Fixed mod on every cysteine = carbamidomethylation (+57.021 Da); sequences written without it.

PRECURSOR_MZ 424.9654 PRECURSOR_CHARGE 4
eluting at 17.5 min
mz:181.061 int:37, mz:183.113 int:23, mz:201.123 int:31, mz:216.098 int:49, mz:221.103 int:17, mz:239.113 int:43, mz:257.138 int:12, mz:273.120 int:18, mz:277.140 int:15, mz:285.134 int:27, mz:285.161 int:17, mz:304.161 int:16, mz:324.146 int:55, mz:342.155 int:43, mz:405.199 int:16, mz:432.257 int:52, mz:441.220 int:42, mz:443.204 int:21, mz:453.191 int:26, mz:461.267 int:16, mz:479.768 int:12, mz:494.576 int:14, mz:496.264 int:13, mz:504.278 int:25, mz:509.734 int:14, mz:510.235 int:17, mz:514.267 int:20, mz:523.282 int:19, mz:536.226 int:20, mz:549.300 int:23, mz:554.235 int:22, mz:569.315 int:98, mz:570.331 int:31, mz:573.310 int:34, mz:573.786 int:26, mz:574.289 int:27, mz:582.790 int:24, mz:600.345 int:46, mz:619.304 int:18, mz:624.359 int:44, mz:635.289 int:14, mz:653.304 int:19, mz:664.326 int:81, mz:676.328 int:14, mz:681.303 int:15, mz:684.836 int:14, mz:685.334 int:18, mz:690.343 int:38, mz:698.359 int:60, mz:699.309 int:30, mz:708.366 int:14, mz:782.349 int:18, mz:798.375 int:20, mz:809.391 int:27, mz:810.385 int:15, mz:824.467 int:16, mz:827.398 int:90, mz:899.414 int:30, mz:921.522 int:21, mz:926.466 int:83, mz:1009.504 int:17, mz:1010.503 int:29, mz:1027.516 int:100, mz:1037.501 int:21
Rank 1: ISQGFHTVEEHREK, confident
Matched intensity: 52%
Bond coverage: 9 of 13
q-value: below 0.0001
From protein: Cytoplasmic dynein 2 heavy chain 1 (LMXM_27_1750, E9AZ75)
Protein's organism: Leishmania mexicana
Precursor neutral mass: 1695.832 Da
Order not shown by the fragments: I1-S2, G4-F5, R12-K14
Identified fragments:
  1027.516 y8
  569.315 y4
  827.398 y6
  926.466 y7
  698.359 y5
  432.257 y3
  216.098 internal-SQ
  239.113 internal-HT
  342.155 internal-GFH
  201.123 b2
  574.289 y9-H2O^2 M+1
  285.134 internal-FH
  809.391 y6-H2O
  573.786 y9-H2O^2
  582.790 y9^2
  183.113 b2-H2O
  443.204 internal-GFHT
  514.267 y8^2
  653.304 b6-NH3
  685.334 y11^2 M+1
  273.120 internal-SQG
  1009.504 y8-H2O
  285.161 y4^2
  221.103 internal-HT-H2O
  405.199 y6-H2O^2
  676.328 y11-NH3^2
  684.836 y11^2
  257.138 internal-FH-CO

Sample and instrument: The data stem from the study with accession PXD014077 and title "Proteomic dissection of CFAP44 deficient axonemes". The material is from Leishmania mexicana MHOM/GT/2001/U1103. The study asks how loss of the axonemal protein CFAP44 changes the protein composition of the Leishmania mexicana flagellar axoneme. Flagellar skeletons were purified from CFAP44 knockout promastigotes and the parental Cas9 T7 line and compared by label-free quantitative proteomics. Recorded for this sample: strain: MHOM/GT/2001/U1103 Cas9 T7; material: flagellar skeletons (axonemes) of promastigotes; genotype: parental (Cas9 T7); extract: detergent- and salt-insoluble flagellar skeleton fraction. enzyme=trypsin. These are HCD spectra acquired on Q Exactive.